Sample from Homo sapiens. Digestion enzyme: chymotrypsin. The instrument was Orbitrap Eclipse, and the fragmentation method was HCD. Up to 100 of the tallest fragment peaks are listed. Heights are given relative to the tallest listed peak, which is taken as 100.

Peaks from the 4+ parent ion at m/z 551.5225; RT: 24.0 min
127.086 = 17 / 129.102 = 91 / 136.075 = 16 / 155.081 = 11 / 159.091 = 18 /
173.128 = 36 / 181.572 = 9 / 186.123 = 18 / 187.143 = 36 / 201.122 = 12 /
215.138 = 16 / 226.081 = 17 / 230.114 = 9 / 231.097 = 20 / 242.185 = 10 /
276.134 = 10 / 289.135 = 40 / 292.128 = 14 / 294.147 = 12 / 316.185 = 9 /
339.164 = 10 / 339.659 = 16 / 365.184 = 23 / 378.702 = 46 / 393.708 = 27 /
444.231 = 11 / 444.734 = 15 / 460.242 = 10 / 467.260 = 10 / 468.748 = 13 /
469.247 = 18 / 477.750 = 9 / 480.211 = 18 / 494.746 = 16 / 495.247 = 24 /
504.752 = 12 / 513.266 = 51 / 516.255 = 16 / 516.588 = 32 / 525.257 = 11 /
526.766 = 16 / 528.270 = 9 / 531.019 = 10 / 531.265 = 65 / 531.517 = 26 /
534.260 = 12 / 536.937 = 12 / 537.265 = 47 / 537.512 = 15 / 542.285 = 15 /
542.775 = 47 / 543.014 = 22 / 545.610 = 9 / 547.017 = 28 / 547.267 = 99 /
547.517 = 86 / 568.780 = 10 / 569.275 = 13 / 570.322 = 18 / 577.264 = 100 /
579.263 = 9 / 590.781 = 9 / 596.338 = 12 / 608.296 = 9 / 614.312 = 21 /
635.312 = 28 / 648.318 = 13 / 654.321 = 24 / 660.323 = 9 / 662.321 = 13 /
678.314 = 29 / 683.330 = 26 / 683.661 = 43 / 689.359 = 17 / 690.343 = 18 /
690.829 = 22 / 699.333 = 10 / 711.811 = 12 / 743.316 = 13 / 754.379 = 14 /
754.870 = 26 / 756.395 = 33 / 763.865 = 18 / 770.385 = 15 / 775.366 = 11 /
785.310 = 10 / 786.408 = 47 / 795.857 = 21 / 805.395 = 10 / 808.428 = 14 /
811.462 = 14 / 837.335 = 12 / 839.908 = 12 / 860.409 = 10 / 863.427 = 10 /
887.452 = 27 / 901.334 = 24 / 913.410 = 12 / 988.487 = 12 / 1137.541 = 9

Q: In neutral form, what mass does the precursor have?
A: Result 2202.061 Da; calc: (m/z − 1.00728) × 4.

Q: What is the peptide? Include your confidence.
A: QDIKKPAEDEWGKTPDAM[Oxidation]K (99%)

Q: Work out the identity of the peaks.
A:
mz,ion
577.264,y5
547.267,prec-NH3++++
129.102,y1-H2O
547.517,prec-NH3++++ M+1
513.266,b9++
289.135,y5++
678.314,y6
547.017,prec-H2O++++
754.870,b13-NH3++
365.184,y3
690.829,b12-NH3++
614.312,y6-CH4SO
795.857,y14++
159.091,immonium W
480.211,y4
226.081,b2-H2O
339.659,y6++
516.255,y9-H2O++
754.379,b13-H2O++
569.275,b10-NH3++
294.147,y2
504.752,b9-NH3++
596.338,b5-NH3
711.811,y12++
525.257,y9++
568.780,b10-H2O++
467.260,b4-H2O
805.395,b14-NH3++
699.333,b12++
339.164,b3-H2O
863.427,y8
1137.541,b10-NH3

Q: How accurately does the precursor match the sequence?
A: The calculated m/z comes out at 551.5229, for an error of -0.8 ppm.